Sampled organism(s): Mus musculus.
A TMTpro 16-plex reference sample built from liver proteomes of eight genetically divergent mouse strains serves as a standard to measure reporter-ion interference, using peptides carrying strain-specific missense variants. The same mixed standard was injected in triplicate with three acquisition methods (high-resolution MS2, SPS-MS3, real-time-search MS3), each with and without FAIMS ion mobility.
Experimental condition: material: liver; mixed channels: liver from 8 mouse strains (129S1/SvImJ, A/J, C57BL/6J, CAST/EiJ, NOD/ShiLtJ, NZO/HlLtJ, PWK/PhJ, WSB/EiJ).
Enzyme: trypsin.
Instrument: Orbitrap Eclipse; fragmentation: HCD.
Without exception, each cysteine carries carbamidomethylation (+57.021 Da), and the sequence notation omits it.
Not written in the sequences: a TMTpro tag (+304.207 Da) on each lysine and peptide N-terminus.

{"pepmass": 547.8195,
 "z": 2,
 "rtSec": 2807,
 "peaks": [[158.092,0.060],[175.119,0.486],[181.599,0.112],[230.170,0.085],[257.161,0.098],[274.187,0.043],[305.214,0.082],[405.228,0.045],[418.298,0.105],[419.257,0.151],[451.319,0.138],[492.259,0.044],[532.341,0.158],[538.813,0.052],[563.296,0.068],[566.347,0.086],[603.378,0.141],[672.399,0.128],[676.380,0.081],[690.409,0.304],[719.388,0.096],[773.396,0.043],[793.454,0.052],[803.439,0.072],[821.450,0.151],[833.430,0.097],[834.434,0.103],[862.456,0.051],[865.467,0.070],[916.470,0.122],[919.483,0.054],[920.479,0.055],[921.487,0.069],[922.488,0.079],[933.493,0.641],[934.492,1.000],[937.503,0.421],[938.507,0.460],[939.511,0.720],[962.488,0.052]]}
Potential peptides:
#1 NIASMVR | 99%
Modifications: only the fixed ones
Formula: C40[13C]7H84N12[15N]2O13S
Monoisotopic mass: 1093.6239 Da
Cleavages seen: 6 of 6
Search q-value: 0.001
Protein match: Glycine N-methyltransferase (Gnmt, Q9QXF8)
Protein's organism: Mus musculus
Ions assigned: {"158.092": "y_1-NH3", "175.119": "y_1", "257.161": "y_2-NH3", "274.187": "y_2", "305.214": "cleaved tag", "405.228": "y_3", "419.257": "b_1", "492.259": "y_4", "532.341": "b_2", "538.813": "parent-H2O^2+", "563.296": "y_5", "603.378": "b_3", "672.399": "b_4-H2O", "676.380": "y_6", "690.409": "b_4", "793.454": "a_5", "803.439": "b_5-H2O", "821.450": "b_5"}